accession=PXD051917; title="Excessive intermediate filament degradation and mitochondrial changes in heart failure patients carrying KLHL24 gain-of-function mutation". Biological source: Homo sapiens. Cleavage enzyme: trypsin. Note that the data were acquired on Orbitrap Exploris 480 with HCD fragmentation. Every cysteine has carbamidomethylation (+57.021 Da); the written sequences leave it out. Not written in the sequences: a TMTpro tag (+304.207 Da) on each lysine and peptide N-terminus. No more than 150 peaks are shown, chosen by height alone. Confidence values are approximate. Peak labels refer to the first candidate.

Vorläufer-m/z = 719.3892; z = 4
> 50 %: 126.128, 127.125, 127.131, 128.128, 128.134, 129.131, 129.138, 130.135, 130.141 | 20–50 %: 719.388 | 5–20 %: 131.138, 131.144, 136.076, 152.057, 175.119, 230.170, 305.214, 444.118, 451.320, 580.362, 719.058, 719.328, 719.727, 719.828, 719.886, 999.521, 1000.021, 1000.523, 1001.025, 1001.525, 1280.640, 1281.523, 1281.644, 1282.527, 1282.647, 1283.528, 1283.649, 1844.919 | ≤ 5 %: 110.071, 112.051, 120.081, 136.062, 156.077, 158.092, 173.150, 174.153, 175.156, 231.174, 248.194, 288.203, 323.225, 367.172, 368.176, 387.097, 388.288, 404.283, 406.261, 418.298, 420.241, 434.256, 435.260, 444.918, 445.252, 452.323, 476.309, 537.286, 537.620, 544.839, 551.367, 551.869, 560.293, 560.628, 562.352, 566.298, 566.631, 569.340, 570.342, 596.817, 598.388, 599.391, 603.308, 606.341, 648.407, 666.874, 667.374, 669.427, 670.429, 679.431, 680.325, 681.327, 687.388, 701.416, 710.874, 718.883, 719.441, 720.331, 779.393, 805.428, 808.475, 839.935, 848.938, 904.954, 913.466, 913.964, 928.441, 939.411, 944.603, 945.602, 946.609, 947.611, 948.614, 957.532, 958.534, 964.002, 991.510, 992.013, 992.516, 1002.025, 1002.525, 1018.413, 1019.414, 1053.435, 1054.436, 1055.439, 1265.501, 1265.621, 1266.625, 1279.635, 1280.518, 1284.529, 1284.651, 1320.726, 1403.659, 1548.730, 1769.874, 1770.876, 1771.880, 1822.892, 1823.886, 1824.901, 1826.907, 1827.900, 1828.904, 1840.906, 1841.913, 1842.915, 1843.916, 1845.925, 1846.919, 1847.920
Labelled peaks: tag reporter (130.141), tag reporter (128.134), tag reporter (130.135), tag reporter (127.131), tag reporter (129.138), tag reporter (128.128), tag reporter (129.131), tag reporter (126.128), tag reporter (127.125), parent 4+ (719.388), y1 (451.320), tag reporter (131.138), tag reporter (131.144), cleaved tag (305.214), Imm-Y (136.076), y2 (580.362), Imm-H (110.071), y14 3+ (680.325), b6 3+ (444.918), b9 3+ (566.298), y3 (679.431), b8 3+ (537.286), y1 13C (452.323), b10 2+ (913.466), b9 3+ 13C (566.631), b8 2+ (805.428), b6 3+ 13C (445.252), b6 2+ (666.874), b6 2+ 13C (667.374), b3 2+ (476.309), y4 (808.475), b8 3+ 13C (537.620), b10 2+ 13C (913.964), b9 2+ (848.938), b4 2+ (544.839), b9-H2O 2+ (839.935), y2-H2O (562.352), b10-NH3 2+ (904.954), b1 (404.283)
Likeliest peptide: VKDHEDYNSELQEVEK (near certain)
Modified residues: only the fixed ones
Matched intensity: 69%
Cleavages seen: 12 of 15
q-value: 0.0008
From protein: Nesprin-1 (SYNE1, Q8NF91)
Position in protein: 3921-3936
Species: Homo sapiens
Observed mass: 2873.528 Da
Order not shown by the fragments: E5-D6, Y7-N8, L11-Q12